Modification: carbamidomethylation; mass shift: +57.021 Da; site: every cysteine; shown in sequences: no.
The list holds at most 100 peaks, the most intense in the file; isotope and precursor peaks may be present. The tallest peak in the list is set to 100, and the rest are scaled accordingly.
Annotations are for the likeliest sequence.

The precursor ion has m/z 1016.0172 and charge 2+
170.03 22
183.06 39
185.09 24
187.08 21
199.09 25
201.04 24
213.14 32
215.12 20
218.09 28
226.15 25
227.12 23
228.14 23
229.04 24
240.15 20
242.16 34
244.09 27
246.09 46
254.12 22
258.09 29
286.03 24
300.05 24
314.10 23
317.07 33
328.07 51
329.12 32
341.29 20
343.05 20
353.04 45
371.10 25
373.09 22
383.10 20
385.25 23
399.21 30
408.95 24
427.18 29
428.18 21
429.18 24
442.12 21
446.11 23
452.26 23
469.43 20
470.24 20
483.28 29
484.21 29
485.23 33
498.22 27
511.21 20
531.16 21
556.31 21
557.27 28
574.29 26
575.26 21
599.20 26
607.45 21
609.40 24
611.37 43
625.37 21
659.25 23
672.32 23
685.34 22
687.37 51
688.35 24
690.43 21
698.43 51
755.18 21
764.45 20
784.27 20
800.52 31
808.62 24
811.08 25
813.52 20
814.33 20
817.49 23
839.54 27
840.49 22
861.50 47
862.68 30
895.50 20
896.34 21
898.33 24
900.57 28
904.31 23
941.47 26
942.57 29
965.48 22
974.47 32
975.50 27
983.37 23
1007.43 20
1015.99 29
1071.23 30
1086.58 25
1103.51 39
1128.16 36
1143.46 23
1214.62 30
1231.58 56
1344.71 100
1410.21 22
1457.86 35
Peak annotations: a2 (218.09) | b2-NH3 (229.04) | y2 (242.16) | b2 (246.09) | b3-NH3 (300.05) | b3 (317.07) | b4-NH3 (429.18) | b4 (446.11) | y4 (483.28) | b5-H2O (556.31) | b5-NH3 (557.27) | b5 (574.29) | y5 (611.37) | a6 (659.25) | b6 (687.37) | b6 isotope (688.35) | y6 (698.43) | b7 (800.52) | y7 (861.50) | y7 isotope (862.68) | y8 (974.47) | y9-NH3 (1086.58) | y9 (1103.51) | y10 (1231.58) | y11 (1344.71) | y12 (1457.86)
Sequence: NMAEQIIQEIYSQIQSK(+8.01)
Certainty: confident
Other contenders: none
PTMs: a heavy SILAC label on K17
Theoretical neutral mass: 2030.0234 Da
Explained intensity: 34%
Protein: Transketolase (TKT, P29401)
Position in protein: 265-281
Organism: Homo sapiens

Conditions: Source species: Homo sapiens. SILAC-labelled HEK293 Flp-In T-REx cells, siRNA knockdown for 72 h, equal lysate amounts mixed, urea lysis, reduction/alkylation, tryptic in-solution digestion; Vanquish Neo UHPLC coupled to Orbitrap Ascend Tribrid. Sample details: strain: HEK293 Flp-In T-REx; material: whole cell lysate; medium: SILAC DMEM high glucose with 10% dialyzed FBS; time: 72 h after siRNA transfection; silac mix: TRABD siRNA versus non-targeting siRNA. Peptides were produced with trypsin as the protease. The peptide ions were fragmented by HCD; the mass spectrometer was Orbitrap Ascend. Fragment m/z values are accurate only to about 0.5.